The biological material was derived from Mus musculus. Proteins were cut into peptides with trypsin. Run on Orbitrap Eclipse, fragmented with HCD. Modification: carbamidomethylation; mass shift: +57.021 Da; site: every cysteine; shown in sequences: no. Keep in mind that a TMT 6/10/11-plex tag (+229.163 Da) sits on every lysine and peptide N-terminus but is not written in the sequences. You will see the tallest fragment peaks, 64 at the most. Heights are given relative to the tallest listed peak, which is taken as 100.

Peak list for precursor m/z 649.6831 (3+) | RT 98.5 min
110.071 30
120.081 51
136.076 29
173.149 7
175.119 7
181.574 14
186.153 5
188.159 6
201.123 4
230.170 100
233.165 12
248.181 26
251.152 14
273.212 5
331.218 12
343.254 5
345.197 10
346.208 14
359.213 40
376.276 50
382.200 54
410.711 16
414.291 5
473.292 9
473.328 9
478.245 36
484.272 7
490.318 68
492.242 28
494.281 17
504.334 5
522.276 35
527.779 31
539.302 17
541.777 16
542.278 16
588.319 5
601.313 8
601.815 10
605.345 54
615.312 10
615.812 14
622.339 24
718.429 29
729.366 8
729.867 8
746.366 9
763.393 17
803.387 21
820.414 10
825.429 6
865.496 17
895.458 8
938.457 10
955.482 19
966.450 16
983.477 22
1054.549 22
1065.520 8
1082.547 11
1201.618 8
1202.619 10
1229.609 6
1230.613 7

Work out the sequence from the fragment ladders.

Precursor record: m/z 649.6831 | charge 3+ | neutral mass 1946.027 Da.

The y series is read from the C-terminus and starts from water plus a proton (19.018):
y1 376.276: +357.258 = K(+229.16)
y2 490.318: +114.042 = N
y3 605.345: +115.027 = D
y4 718.429: +113.084 = L/I
y5 865.496: +147.067 = F
Delta (MH+ - last y): 1081.54 = a stretch of undetermined residues

Reading from the N-terminal end, the b series starts at a proton (1.007):
b1 345.197: +344.190 = D with the terminal +229.16
b ion 763.393: +418.196 = a stretch of undetermined residues
b ion 820.414: +57.021 = G
b ion 983.477: +163.063 = Y
b ion 1082.547: +99.070 = V
b ion 1229.609: +147.062 = F

That gives D[418.196]GYVFLDNK; these steps do not settle the rest. Each L may be isoleucine.

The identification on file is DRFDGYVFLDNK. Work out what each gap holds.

418.196 Da is RFD, whose residues add up to 418.196.
Its calculated mass is 1946.030 Da, and the precursor gives 1946.027.

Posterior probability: 99%
Fragment annotation: 120.081 (Imm-F) | 136.076 (Imm-Y) | 230.170 (cleaved tag) | 251.152 (b(2)++) | 345.197 (b(1)) | 376.276 (y(1)) | 382.200 (b(4)++) | 410.711 (b(5)++) | 473.292 (y(2)-NH3) | 484.272 (b(2)-NH3) | 490.318 (y(2)) | 492.242 (b(6)++) | 541.777 (b(7)++) | 542.278 (b(7)++ isotope) | 588.319 (y(3)-NH3) | 605.345 (y(3)) | 615.312 (b(8)++) | 615.812 (b(8)++ isotope) | 718.429 (y(4)) | 729.366 (b(10)++) | 729.867 (b(10)++ isotope) | 746.366 (b(4)-NH3) | 763.393 (b(4)) | 803.387 (b(5)-NH3) | 820.414 (b(5)) | 865.496 (y(5)) | 955.482 (a(6)) | 966.450 (b(6)-NH3) | 983.477 (b(6)) | 1054.549 (a(7)) | 1065.520 (b(7)-NH3) | 1082.547 (b(7)) | 1201.618 (a(8)) | 1202.619 (a(8) isotope) | 1229.609 (b(8)) | 1230.613 (b(8) isotope)